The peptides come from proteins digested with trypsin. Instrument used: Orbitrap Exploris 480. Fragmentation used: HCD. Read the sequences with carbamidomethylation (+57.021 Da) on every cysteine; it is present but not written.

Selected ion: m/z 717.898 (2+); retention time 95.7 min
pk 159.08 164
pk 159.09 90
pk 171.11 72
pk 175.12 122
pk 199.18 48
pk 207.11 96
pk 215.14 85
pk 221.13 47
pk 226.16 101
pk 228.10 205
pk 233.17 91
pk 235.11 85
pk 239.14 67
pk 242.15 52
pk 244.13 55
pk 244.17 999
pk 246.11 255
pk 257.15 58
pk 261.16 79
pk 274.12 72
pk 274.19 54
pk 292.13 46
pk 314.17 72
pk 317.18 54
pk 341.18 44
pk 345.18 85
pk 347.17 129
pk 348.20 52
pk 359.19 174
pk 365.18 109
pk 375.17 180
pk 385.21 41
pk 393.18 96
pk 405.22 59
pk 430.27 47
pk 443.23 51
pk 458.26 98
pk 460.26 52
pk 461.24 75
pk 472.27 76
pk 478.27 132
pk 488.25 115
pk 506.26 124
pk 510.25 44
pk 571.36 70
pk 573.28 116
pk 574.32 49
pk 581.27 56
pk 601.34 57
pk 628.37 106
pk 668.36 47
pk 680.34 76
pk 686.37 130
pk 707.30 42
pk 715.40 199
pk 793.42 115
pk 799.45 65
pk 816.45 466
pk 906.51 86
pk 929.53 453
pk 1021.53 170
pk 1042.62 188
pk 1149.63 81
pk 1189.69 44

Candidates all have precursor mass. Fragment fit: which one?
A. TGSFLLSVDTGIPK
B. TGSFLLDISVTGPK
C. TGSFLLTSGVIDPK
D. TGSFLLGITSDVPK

C fits best. Match counts for b and y ions: 10 for A, 9 for B, 13 for C and 10 for D.

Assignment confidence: confident
Assigned peaks: 159.08 b(2), 207.11 internal-SF-CO, 215.14 internal-LT, 226.16 y(2)-H2O, 228.10 b(3)-H2O, 233.17 internal-FL-CO, 235.11 internal-SF, 244.17 y(2), 246.11 b(3), 261.16 internal-FL, 274.12 internal-GSF-H2O, 292.13 internal-GSF, 341.18 y(3)-H2O, 345.18 internal-TSGV, 359.19 y(3), 365.18 a(4), 375.17 b(4)-H2O, 385.21 internal-GVID, 393.18 b(4), 405.22 internal-GSFL, 472.27 y(4), 478.27 a(5), 488.25 b(5)-H2O, 506.26 b(5), 628.37 y(6), 715.40 y(7), 816.45 y(8), 929.53 y(9), 1042.62 y(10), 1189.69 y(11)